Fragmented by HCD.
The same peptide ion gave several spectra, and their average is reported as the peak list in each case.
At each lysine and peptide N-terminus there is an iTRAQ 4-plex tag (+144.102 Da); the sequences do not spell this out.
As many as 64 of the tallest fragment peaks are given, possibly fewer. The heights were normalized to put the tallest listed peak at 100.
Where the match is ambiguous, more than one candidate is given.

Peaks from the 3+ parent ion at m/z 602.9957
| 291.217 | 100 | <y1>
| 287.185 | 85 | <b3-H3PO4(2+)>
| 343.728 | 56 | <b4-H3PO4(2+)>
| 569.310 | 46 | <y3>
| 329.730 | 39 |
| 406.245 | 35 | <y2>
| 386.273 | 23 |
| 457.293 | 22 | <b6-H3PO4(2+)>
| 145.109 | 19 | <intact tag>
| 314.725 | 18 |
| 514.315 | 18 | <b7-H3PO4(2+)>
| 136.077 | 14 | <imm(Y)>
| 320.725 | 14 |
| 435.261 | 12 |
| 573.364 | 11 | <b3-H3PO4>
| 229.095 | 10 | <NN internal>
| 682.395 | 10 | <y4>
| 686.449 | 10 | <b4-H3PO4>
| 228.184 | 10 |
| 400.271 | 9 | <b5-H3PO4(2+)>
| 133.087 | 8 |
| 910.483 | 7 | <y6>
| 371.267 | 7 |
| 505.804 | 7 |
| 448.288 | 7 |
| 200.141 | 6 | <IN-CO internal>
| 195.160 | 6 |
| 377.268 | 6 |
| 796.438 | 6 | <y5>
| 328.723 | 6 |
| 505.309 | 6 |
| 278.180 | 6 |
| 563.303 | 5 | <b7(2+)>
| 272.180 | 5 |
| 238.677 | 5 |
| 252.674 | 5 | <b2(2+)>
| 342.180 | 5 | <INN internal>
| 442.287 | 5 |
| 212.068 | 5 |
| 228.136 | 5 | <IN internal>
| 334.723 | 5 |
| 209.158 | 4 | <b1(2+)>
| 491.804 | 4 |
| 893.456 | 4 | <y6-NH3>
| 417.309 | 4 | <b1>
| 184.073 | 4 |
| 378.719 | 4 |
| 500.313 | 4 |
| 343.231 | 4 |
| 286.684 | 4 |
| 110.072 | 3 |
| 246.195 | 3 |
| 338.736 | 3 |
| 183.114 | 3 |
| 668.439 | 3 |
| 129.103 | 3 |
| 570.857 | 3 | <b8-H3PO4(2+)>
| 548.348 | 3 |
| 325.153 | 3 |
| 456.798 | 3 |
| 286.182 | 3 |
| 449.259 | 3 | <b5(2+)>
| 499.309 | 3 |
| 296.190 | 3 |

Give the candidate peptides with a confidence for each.
KSS[Phospho]IINNLYDK [probable]

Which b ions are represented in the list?
b1, b2, b5 and b7.